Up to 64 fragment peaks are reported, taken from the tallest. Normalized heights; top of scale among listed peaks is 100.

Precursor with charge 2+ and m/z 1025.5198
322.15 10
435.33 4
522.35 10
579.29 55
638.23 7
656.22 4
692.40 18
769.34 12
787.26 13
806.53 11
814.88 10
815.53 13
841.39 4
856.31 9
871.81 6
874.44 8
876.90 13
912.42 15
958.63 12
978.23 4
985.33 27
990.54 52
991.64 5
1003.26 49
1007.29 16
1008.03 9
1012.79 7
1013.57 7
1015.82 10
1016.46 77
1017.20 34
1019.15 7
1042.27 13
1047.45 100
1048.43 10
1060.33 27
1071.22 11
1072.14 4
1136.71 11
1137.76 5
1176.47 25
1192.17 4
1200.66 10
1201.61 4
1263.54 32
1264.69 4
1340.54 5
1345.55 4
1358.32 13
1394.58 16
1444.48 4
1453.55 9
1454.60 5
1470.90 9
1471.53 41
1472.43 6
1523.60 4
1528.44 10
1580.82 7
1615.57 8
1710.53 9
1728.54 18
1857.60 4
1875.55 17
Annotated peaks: 322.15 is y2; 435.33 is y3; 522.35 is y4; 579.29 is y5; 638.23 is b7-H2O; 656.22 is b7; 692.40 is y6; 769.34 is b8-H2O; 787.26 is b8; 806.53 is y7; 841.39 is y16²⁺; 856.31 is b9-H2O; 874.44 is b9; 876.90 is y17²⁺; 912.42 is y18²⁺; 985.33 is b10-H2O; 990.54 is y9; 991.64 is y9 13C; 1003.26 is b10; 1016.46 is precursor-H2O²⁺; 1017.20 is precursor-NH3²⁺; 1042.27 is b11-H2O; 1047.45 is y10; 1048.43 is y10 13C; 1060.33 is b11; 1176.47 is y11; 1263.54 is y12; 1264.69 is y12 13C; 1340.54 is b14-H2O; 1358.32 is b14; 1394.58 is y13; 1453.55 is b15-H2O; 1471.53 is b15; 1472.43 is b15 13C; 1523.60 is y14; 1528.44 is b16; 1580.82 is y15; 1615.57 is b17; 1710.53 is b18-H2O; 1728.54 is b18; 1857.60 is b19-H2O; 1875.55 is b19
Match: LLAATGEMSEGPSNIGSIFR [0.99]
PTMs: none; Calculated monoisotopic mass: 2049.0201 Da; Bond coverage: 17 of 19; Neutral mass: 2049.025 Da; Order not shown by the fragments: P12-S13

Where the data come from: Synthetic consortia of gut-derived bacteria were grown as single cultures, pairwise cultures and four-member communities in YCFA medium with wheat straw fiber or fructose as the carbon source. Proteomes of cell pellets and supernatants were profiled to test how community partners, versus carbon source, shape each species' protein abundance and functional overlap. Sample details: medium: YCFA medium. The proteins underwent trypsin digestion. The technique used to fragment the peptides was CID. MS2 resolution: low (0.5 m/z tolerance).